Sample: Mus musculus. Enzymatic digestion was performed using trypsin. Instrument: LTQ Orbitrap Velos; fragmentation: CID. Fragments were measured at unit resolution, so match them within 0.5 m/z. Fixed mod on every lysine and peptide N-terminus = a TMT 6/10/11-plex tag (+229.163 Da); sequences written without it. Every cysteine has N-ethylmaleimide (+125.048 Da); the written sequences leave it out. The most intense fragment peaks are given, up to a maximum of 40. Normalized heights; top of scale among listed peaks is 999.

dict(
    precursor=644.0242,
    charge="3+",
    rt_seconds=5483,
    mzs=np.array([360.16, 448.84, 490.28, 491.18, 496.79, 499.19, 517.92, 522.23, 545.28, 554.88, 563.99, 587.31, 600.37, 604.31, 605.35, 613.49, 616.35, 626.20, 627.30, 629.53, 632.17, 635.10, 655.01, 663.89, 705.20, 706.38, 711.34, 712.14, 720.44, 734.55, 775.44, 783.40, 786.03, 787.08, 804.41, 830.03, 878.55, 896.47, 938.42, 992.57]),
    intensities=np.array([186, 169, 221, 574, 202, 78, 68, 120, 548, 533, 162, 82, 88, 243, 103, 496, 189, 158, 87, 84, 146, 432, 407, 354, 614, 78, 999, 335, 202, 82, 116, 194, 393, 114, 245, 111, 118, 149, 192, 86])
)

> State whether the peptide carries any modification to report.
No modification to report.

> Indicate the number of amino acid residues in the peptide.
Residue count: 15.

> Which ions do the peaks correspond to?
711.34 = b11-18^2+, 705.20 = y6, 491.18 = y4, 554.88 = b8-18^2+, 613.49 = b9^2+, 655.01 = b10-18^2+, 786.03 = b12^2+, 663.89 = b10^2+, 804.41 = y7, 604.31 = y5, 490.28 = b7-18^2+, 720.44 = b11^2+, 783.40 = b5, 360.16 = y3, 563.99 = b8^2+, 896.47 = b6, 878.55 = b14^2+ or b6-18, 605.35 = y5 isotope, 587.31 = b3, 499.19 = b7^2+, 706.38 = y6 isotope, 517.92 = y9^2+

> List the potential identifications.
ELDPVLTEVTLMNAR (confidence 99%)

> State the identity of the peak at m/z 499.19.
Identity of m/z 499.19: b7^2+ - the first 7 residues (ELDPVLT), charge 2+.